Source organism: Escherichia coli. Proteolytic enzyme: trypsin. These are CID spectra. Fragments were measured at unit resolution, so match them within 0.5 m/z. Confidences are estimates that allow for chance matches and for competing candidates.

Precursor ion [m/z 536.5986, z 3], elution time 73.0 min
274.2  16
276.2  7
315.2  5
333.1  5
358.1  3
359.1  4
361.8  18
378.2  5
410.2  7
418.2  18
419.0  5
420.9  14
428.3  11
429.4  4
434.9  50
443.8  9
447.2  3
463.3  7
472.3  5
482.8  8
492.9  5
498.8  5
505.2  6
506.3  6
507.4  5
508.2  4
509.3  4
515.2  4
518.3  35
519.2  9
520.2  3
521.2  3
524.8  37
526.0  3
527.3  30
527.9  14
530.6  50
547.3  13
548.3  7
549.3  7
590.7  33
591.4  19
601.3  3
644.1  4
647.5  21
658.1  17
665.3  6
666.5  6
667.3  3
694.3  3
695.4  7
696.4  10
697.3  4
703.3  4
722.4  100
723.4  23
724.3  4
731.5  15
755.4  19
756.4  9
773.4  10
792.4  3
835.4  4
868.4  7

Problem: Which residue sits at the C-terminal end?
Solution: It is lysine (K).

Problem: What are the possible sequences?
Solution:
1) GGTVISEEIGM[+15.9949]ELEK (confidence 0.99)

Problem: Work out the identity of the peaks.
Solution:
* 276.2 = y2
* 518.3 = y4
* 665.3 = y5
* 722.4 = y6
* 361.8 = y6^2+
* 835.4 = y7
* 418.2 = y7^2+
* 482.8 = y8^2+
* 547.3 = y9^2+
* 590.7 = y10^2+
* 647.5 = y11^2+
* 315.2 = b4
* 428.3 = b5
* 515.2 = b6
* 773.4 = b8
* 443.8 = b9^2+
* 731.5 = b14^2+
* 755.4 = b8-H2O
* 434.9 = b9-H2O^2+
* 530.6 = prec-H2O^3+
* 429.4 = b5 13C
* 519.2 = y4 13C
* 723.4 = y6 13C
* 756.4 = b8-H2O 13C

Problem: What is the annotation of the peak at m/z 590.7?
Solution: The ion observed at m/z 590.7 is y10^2+. It represents the last 10 residues (SEEIGMELEK), charge 2+.

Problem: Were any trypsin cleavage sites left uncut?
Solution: Count: 0.

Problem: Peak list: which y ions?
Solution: y2, y4, y5, y6, y7, y8, y9, y10 and y11.

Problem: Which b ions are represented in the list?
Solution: b4, b5, b6, b8, b9 and b14.